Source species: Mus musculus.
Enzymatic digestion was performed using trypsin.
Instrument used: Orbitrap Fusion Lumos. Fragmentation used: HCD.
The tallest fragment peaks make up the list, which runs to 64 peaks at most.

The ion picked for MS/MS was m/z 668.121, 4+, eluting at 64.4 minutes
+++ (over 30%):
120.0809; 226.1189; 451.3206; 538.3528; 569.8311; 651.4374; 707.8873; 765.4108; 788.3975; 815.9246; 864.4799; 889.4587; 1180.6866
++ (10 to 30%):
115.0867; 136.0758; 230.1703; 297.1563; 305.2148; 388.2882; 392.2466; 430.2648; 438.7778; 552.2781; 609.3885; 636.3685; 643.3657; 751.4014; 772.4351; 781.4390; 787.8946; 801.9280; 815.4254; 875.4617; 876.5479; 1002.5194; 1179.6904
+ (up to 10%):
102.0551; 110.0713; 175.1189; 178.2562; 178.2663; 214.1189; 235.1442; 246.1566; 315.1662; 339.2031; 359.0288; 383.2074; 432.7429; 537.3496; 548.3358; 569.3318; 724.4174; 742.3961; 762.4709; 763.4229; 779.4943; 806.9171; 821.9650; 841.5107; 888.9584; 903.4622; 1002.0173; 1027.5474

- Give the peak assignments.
  451.3206 y1 +K[TMTpro], 538.3528 y2 +S, 609.3885 y3 +A, 724.4174 y4 +D, 781.4390 y5 +G, 772.4351 y9^2, 821.9650 y10^2 +V, 392.2466 b1 +[TMTpro]-S, 636.3685 b3 +PF, 765.4108 b4 +E, 864.4799 b5 +V, 1027.5474 b6 +Y, 763.4229 y5-18, 102.0551 immonium E, 120.0809 immonium F, 136.0758 immonium Y, 305.2148 intact tag

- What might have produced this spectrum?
  [TMTpro]-SPFEVYVDK[TMTpro]SQGDASK[TMTpro] 99%

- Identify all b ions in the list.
  b1, b3, b4, b5 and b6.

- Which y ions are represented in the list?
  y1, y2, y3, y4, y5, y9 and y10.